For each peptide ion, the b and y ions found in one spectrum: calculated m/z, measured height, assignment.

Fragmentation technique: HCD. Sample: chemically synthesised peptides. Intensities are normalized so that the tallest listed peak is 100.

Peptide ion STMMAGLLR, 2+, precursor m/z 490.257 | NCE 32
(175.119, 44) = y1,
(189.087, 25) = b2,
(288.203, 7) = y2,
(320.127, 7) = b3,
(458.309, 46) = y4,
(529.346, 90) = y5,
(660.386, 100) = y6,
(791.427, 85) = y7

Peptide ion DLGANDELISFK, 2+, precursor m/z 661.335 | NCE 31
(147.113, 34) = y1,
(229.118, 82) = b2,
(286.140, 62) = b3,
(294.181, 22) = y2,
(357.177, 16) = b4,
(381.213, 80) = y3,
(494.297, 31) = y4,
(607.381, 23) = y5,
(736.424, 18) = y6,
(851.451, 30) = y7,
(965.494, 55) = y8,
(1036.531, 22) = y9,
(1093.552, 100) = y10

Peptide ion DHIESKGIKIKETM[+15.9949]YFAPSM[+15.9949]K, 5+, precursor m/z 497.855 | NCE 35
(127.050, 1) = b2 2+,
(147.113, 40) = y1,
(239.620, 42) = y4 2+,
(253.093, 90) = b2,
(275.139, 4) = y5 2+,
(294.148, 20) = y2,
(366.177, 23) = b3,
(374.549, 1) = b10 3+,
(381.180, 28) = y3,
(384.188, 2) = b7 2+,
(440.730, 4) = b8 2+,
(478.233, 100) = y4,
(493.944, 5) = b13 3+,
(495.220, 14) = b4,
(504.777, 8) = b9 2+,
(542.956, 16) = b14 3+,
(549.270, 36) = y5,
(561.319, 11) = b10 2+,
(597.310, 15) = b15 3+,
(625.367, 10) = b11 2+,
(710.347, 3) = b6,
(740.412, 3) = b13 2+,
(767.368, 3) = b7,
(813.930, 2) = b14 2+,
(880.452, 3) = b8,
(895.461, 2) = b15 2+